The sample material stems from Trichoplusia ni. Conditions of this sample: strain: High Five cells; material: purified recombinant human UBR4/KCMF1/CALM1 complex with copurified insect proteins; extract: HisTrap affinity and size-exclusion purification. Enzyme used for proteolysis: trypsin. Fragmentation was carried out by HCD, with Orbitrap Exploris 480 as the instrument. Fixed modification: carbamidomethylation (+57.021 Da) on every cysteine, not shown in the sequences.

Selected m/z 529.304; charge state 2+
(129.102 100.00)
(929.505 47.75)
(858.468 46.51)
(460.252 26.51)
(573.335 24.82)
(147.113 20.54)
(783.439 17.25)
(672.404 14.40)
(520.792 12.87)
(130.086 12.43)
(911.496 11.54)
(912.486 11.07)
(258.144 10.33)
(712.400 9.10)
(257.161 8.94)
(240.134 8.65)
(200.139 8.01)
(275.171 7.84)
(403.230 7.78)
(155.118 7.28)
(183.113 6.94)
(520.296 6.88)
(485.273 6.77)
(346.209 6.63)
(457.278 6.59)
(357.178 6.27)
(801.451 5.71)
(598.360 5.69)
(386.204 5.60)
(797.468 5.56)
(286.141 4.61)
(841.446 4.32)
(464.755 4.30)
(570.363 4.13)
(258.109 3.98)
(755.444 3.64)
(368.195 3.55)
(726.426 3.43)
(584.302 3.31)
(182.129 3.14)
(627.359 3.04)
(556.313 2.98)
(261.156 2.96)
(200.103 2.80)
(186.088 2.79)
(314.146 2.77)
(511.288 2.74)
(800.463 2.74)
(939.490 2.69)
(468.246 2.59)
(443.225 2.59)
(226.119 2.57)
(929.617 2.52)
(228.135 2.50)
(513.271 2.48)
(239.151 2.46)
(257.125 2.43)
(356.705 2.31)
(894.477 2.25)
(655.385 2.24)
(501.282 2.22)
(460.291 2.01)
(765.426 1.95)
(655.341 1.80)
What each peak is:
147.113: y(1)+ +K
275.171: y(2)+ +Q
346.209: y(3)+ +A
403.230: y(4)+ +G
460.252: y(5)+ +G
573.335: y(6)+ +I
672.404: y(7)+ +V
801.451: y(8)+ +E
858.468: y(9)+ +G
929.505: y(10)+ +A
200.139: b(2)+ +KA
257.161: b(3)+ +G
386.204: b(4)+ +E
485.273: b(5)+ +V
598.360: b(6)+ +I
712.400: b(8)+ +GG
356.705: b(8)++
783.439: b(9)+ +A
911.496: b(10)+ +Q
129.102: y(1)-H2O+
130.086: y(1)-NH3+
258.144: y(2)-NH3+
443.225: y(5)-NH3+
556.313: y(6)-NH3+
841.446: y(9)-NH3+
912.486: y(10)-NH3+
182.129: b(2)-H2O+
183.113: b(2)-NH3+
239.151: b(3)-H2O+
240.134: b(3)-NH3+
368.195: b(4)-H2O+
468.246: b(5)-NH3+
765.426: b(9)-H2O+
894.477: b(10)-NH3+
457.278: a(5)+
570.363: a(6)+
755.444: a(9)+
520.296: precursor-H2O++
520.792: precursor-NH3++
186.088: GGA internal
200.103: AQ internal
228.135: IGG internal
257.125: GAQ internal
258.109: AGE internal
286.141: GEV internal
314.146: GGAQ internal
357.178: AGEV internal
Rank 1: KAGEVIGGAQK
ID confidence: 99%
Modified residues: none | Molecular formula: C45H80N14O15 | Theoretical neutral mass: 1056.5928 Da | Explained intensity: 91% | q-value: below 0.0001 | From protein: Perilipin-4-like isoform X1 (LOC113502218, A0A7E5WFK9) | Position in protein: 48-58 | Species: Trichoplusia ni | Neutral mass: 1056.593 Da